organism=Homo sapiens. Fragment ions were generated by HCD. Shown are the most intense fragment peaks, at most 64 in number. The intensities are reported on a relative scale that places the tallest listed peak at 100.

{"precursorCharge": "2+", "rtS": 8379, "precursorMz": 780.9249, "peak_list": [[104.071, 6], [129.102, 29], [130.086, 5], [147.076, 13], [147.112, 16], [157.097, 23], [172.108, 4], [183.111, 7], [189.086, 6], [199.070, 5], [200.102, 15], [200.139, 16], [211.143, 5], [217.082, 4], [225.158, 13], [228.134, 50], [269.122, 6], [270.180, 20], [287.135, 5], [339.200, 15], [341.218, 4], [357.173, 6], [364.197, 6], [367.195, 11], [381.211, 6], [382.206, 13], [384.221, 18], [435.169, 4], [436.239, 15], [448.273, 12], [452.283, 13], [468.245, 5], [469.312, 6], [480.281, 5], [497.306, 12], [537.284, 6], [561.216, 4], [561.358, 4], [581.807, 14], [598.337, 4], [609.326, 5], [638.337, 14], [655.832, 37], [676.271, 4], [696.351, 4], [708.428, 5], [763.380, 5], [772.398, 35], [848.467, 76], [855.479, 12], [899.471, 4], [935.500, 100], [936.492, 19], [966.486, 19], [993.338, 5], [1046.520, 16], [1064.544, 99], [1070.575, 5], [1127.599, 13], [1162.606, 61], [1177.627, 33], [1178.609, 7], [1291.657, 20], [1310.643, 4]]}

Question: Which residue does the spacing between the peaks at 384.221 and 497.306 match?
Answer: The difference is 113.085, which corresponds to leucine or isoleucine (L/I), residue mass 113.084.

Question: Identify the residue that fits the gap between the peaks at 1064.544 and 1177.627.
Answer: Subtraction gives 113.083, which matches the residue mass of leucine or isoleucine (L/I) (113.084).

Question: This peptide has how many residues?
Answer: It has 15 residues.

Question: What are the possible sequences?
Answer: GVLNLESPITTSTTK, 0.99

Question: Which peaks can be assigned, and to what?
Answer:
y9 935.50
y10 1064.54
y8 848.47
int LN 228.13
y11 1177.63
a2 129.10
b2 157.10
b3 270.18
b4 384.22
y1 147.11
int LN-CO 200.14
y4 436.24
y6 638.34
b5 497.31
b4-NH3 367.20
int NLE 357.17
a5 469.31
int TS 189.09
y5 537.28
b6-NH3 609.33
int ES-H2O 199.07
b5-NH3 480.28
int PI 211.14
y1-NH3 130.09
b7-NH3 696.35
int ES 217.08
int LNL 341.22

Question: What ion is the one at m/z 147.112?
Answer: The ion y1 gives the peak at m/z 147.112; it corresponds to the last residue (K), charge 1+.